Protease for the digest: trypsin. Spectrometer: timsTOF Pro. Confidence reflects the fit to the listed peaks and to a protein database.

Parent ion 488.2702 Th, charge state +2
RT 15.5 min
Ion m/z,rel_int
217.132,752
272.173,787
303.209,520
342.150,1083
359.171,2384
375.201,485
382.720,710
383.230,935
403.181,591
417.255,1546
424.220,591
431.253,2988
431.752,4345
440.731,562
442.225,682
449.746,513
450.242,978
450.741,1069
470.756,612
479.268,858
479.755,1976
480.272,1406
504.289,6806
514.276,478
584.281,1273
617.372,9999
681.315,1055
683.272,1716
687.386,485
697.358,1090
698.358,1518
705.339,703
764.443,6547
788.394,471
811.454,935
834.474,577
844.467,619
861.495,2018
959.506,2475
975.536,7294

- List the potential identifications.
  * NPFLSNKR, 0.99

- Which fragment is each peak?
  303.209 y2+; 342.150 b3-NH3+; 359.171 b3+; 382.720 y6++; 417.255 y3+; 431.253 y7++; 479.268 precursor-H2O++; 479.755 precursor-NH3++; 504.289 y4+; 617.372 y5+; 687.386 internal PFLSNK; 764.443 y6+; 844.467 y7-NH3+; 861.495 y7+; 975.536 precursor+

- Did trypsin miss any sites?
  1 skipped, after K7.

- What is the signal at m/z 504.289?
  For m/z 504.289, the assignment is y4+: the last 4 residues (SNKR), charge 1+.

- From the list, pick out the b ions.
  b3.

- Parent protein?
  Uncharacterized membrane protein, YccA/Bax inhibitor family (SAMN05444388_101718, A0A1M5H6U9), residues 7 to 14.